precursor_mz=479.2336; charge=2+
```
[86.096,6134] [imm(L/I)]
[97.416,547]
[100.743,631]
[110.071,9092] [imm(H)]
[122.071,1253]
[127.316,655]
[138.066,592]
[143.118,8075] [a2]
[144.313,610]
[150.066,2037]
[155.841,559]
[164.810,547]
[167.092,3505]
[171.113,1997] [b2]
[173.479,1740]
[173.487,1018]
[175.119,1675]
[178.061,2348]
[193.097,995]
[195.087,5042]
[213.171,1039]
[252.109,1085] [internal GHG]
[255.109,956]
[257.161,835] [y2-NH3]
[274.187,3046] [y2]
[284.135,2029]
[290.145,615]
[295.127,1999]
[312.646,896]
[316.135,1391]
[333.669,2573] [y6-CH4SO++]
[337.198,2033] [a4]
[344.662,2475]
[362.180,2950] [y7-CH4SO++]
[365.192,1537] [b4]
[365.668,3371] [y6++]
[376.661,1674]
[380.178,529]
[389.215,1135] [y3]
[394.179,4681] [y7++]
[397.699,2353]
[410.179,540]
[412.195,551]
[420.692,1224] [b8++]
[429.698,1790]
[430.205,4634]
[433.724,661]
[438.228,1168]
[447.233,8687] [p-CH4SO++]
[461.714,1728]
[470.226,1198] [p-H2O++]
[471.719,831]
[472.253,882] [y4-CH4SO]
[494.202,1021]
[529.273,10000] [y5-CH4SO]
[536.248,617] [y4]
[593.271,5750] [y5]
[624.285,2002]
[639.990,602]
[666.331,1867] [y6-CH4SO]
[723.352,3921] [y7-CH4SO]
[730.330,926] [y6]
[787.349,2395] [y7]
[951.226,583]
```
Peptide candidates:
#1 GLGHGM[Oxidation]DRV (confidence 0.99)
PTMs: oxidation on M6; Molecular formula: C38H64N14O13S; Calculated monoisotopic mass: 956.4498 Da; Share of listed intensity explained: 61%; Cleavages seen: 7 of 8; Protein: Heterogeneous nuclear ribonucleoprotein M (HNRNPM, P52272); Protein positions: 422-430; Species: Homo sapiens

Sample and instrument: The sample is from Homo sapiens. The sample: run type: fraction series; strain: SK-N-MC expressing HLA-A*02:01; material: cells; health: Ewing sarcoma; treatment: interferon gamma; dose: 100 IU/mL; time: 24 h; extract: HLA class I peptides (bb7.2 immunoprecipitation); fraction: 3. Proteolytic digestion was not part of the sample preparation. Measured on Orbitrap Fusion (HCD).